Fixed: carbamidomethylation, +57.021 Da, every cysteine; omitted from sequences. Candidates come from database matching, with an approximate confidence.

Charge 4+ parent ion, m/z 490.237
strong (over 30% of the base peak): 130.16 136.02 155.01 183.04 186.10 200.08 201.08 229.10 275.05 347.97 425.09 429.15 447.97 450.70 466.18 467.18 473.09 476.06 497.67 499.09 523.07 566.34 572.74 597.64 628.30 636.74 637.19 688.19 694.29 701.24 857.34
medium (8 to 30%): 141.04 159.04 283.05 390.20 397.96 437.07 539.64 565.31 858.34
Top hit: NIDLTEYDHYEVYRK
Conf.: 0.99
Other candidates: none found
Mods: none
Theoretical neutral mass: 1956.9218 Da
Explained intensity: 36%
Protein match: glutamate synthase (ferredoxin) (Tery_0466, Q119A1)
Position in protein: 846-860
Measured neutral mass: 1956.919 Da
Order not shown by the fragments: N1-D3, L4-T5, Y7-D8, Y13-K15
Peak assignments: 136.02 [imm. Y], 200.08 [a2], 283.05 [y4²⁺], 425.09 [b7²⁺ or y9³⁺], 466.18 [y3], 497.67 [y7²⁺], 539.64 [y12³⁺], 565.31 [y4], 636.74 [y9²⁺], 694.29 [y5], 701.24 [y10²⁺], 857.34 [y6], 858.34 [y6 13C]

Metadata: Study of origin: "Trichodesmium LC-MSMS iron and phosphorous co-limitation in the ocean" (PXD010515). The specimen is from Trichodesmium erythraeum IMS101. Recorded for this sample: strain: IMS101. Digestion enzyme: trypsin. Analysis was carried out on Orbitrap Fusion. Fragment masses are of low resolution, good to about 0.5 m/z.